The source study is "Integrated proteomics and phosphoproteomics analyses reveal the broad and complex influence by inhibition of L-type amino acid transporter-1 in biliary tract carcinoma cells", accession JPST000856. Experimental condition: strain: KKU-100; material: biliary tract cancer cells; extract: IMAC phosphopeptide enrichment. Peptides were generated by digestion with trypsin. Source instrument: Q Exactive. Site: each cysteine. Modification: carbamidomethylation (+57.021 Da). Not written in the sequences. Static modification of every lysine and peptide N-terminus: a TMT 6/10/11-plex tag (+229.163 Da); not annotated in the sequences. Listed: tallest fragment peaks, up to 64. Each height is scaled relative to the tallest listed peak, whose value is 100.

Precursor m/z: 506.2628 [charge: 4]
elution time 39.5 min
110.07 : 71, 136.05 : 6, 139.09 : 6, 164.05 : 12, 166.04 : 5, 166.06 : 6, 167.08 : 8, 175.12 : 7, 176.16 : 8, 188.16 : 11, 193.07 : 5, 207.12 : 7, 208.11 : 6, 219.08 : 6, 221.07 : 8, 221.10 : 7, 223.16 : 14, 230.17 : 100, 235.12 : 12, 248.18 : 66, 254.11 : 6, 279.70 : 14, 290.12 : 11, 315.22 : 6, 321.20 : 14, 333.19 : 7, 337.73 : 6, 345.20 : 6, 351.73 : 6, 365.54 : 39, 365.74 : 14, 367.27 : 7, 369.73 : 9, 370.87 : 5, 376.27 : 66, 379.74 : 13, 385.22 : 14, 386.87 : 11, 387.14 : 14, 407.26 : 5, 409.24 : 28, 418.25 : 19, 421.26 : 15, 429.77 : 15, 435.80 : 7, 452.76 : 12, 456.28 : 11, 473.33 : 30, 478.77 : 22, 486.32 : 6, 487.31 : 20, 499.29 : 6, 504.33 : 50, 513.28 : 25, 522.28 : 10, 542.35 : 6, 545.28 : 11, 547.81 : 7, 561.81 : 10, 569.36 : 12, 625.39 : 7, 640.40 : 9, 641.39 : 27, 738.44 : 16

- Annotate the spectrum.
  110.07  imm H
230.17  cleaved tag
321.20  y3++
369.73  y4++
376.27  y1
379.74  b5++
418.25  y5++
452.76  y6-H3PO4++
456.28  b2-NH3
486.32  y2-H2O
487.31  y2-NH3
504.33  y2
545.28  b8-H3PO4++
569.36  b3-NH3
640.40  b4-NH3
641.39  y3
738.44  y4

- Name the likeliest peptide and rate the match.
  1) RSLATM(+15.99)DS(+79.97)PPHQK (prob. 98%)